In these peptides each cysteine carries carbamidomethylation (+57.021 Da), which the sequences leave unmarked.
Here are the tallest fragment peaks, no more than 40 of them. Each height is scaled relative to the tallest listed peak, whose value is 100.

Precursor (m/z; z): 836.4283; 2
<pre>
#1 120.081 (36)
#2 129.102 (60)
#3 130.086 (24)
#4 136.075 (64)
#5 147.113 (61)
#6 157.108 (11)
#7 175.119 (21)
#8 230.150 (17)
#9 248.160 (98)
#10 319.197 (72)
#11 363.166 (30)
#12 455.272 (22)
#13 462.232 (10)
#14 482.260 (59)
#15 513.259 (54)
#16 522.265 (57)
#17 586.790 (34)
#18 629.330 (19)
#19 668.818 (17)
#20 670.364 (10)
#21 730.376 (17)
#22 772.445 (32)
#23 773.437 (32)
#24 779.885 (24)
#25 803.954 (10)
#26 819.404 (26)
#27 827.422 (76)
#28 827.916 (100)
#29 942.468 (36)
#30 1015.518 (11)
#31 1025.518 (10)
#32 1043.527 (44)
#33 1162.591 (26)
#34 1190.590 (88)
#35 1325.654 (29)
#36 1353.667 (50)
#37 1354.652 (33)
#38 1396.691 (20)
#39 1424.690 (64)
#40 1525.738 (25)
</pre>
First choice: RQAVTNSANTFYATK
Confidence: confident
Calculated mass: 1670.8376 Da
Precursor error: +2.6 ppm
Matched intensity: 81%
Bond coverage: 8 of 14
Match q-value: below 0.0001
Protein: Heat shock 70 kDa protein cognate 5 (A0A7M7LL53)
Residues: 111-125
Taxon: Nasonia vitripennis
Measured neutral mass: 1670.842 Da
Order not fixed by the main ion series: R1-V4, T5-N6, S7-N9
Peaks accounted for:
120.08,immonium F
129.10,y1-H2O+
130.09,y1-NH3+
136.08,immonium Y
147.11,y1+
230.15,y2-H2O+
248.16,y2+
319.20,y3+
363.17,internal-NTF
455.27,b4+
482.26,y4+
513.26,b10-H2O++
522.27,b10++
586.79,b11-H2O++
629.33,y5+
668.82,b12-NH3++
670.36,b6+
730.38,y6+
827.42,prec-H2O++
827.92,prec-NH3++
942.47,b9+
1025.52,b10-H2O+
1043.53,b10+
1162.59,a11+
1190.59,b11+
1396.69,a13+
1424.69,b13+
1525.74,b14+

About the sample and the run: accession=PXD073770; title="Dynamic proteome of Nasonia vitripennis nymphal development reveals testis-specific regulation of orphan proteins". The sample was obtained from Nasonia vitripennis. Digest: trypsin. Mass spectrometer used: Q Exactive HF.